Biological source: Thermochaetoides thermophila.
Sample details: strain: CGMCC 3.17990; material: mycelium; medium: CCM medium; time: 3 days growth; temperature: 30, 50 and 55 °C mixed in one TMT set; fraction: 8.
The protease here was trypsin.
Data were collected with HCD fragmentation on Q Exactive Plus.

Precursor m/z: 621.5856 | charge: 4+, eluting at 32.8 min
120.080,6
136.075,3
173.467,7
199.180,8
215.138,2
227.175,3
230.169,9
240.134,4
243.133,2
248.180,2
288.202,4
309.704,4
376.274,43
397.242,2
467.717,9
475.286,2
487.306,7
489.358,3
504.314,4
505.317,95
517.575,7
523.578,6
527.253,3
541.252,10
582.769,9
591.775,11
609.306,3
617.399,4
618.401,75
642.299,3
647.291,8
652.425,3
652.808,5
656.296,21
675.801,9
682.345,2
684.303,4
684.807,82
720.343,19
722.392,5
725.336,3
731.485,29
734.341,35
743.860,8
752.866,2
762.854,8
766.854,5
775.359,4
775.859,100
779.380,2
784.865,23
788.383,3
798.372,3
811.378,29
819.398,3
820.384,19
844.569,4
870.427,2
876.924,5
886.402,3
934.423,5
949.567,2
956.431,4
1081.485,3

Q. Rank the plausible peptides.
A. [TMT6plex]-FM[Oxidation]ASHDFTEGVTALLIEK[TMT6plex]
Confidence in the match: very strong

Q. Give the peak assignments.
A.
376.274 y1
505.317 y2
618.401 y3
309.704 y3^2+
731.485 y4
844.569 y5
682.345 b4
819.398 b5
934.423 b6
467.717 b6^2+
541.252 b7^2+
591.775 b8^2+
656.296 b9^2+
684.807 b10^2+
734.341 b11^2+
784.865 b12^2+
820.384 b13^2+
876.924 b14^2+
487.306 y2-H2O
870.427 b6-CH4SO
582.769 b8-H2O^2+
647.291 b9-H2O^2+
675.801 b10-H2O^2+
725.336 b11-H2O^2+
775.859 b12-H2O^2+
811.378 b13-H2O^2+
199.180 LL-CO internal
215.138 IE-CO internal
227.175 LL internal
243.133 IE internal
120.080 imm(F)
230.169 tag ion